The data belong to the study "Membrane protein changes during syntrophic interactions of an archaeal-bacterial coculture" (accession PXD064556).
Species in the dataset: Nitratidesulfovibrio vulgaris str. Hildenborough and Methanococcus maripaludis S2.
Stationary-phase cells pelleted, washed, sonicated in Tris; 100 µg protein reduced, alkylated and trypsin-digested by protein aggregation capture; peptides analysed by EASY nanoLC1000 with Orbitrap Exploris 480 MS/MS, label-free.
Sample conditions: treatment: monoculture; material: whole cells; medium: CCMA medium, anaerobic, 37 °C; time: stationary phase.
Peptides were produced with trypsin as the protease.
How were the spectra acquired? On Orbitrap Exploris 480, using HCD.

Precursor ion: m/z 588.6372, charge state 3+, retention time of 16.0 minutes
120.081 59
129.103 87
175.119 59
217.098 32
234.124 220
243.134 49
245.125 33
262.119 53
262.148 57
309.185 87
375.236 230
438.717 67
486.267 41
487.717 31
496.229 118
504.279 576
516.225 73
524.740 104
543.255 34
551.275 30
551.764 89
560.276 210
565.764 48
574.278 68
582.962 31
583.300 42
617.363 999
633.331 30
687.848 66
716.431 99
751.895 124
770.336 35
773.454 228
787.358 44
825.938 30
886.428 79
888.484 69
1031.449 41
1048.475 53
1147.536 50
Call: NFKKDENDGVIEISR (99%)
Mods: none | Chemical formula: C75H122N22O27 | Calculated mass: 1762.8850 Da | Precursor mass error: +2.7 ppm | Explained intensity: 85% | Backbone bonds with an ion: 11 of 14 | Source protein: Tungsten containing formylmethanofuran dehydrogenase, subunit F (fwdF, Q6LXV1) | Taxon: Methanococcus maripaludis | Measured neutral mass: 1762.890 Da
Explained peaks:
120.081,immonium F
175.119,y1
234.124,a2
243.134,internal IE
245.125,y2-NH3
262.119,b2
262.148,y2
309.185,y5++
375.236,y3
438.717,b7++
486.267,y4-H2O
487.717,b8-NH3++
496.229,b8++
504.279,y4
516.225,b9-NH3++
524.740,b9++
565.764,b10-NH3++
574.278,b10++
582.962,prec-NH3+++
583.300,prec-NH3+++ isotope
617.363,y5
633.331,b5
687.848,y12++
716.431,y6
751.895,y13++
773.454,y7
888.484,y8
1031.449,b9-NH3
1048.475,b9
1147.536,b10